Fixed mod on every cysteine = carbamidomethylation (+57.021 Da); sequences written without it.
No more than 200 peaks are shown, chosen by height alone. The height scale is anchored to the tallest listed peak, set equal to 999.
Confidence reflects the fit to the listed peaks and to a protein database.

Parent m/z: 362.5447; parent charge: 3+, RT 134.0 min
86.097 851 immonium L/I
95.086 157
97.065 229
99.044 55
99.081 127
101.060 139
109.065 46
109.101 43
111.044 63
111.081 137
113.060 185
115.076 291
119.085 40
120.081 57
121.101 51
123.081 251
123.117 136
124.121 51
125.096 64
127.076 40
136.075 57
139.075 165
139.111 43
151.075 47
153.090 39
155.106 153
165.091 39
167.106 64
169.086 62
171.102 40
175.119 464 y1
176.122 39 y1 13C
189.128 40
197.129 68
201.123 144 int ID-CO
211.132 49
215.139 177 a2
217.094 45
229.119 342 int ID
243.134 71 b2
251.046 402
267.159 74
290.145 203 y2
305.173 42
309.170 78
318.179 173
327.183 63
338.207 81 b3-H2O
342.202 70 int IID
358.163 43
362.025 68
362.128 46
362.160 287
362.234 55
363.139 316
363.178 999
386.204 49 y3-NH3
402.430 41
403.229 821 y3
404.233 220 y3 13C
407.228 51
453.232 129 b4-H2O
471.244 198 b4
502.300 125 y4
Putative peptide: EIIDLVLDR (confidence 0.99)
Modifications: none | Formula: C48H84N12O16 | Monoisotopic mass: 1084.6128 Da | Mass error: -0.5 ppm | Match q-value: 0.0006 | Precursor neutral mass: 1084.612 Da | Order not fixed by the main ion series: E1-I2, I3-D4

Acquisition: Species sampled: Mus musculus. The sample: material: whole brain lysate immunoprecipitate; treatment: anti-Gαo IP, GTPγS; dose: 100 µM nucleotide; extract: gel plug in-gel tryptic digest. The digesting enzyme was trypsin. Tandem mass spectra were obtained on Q Exactive Plus.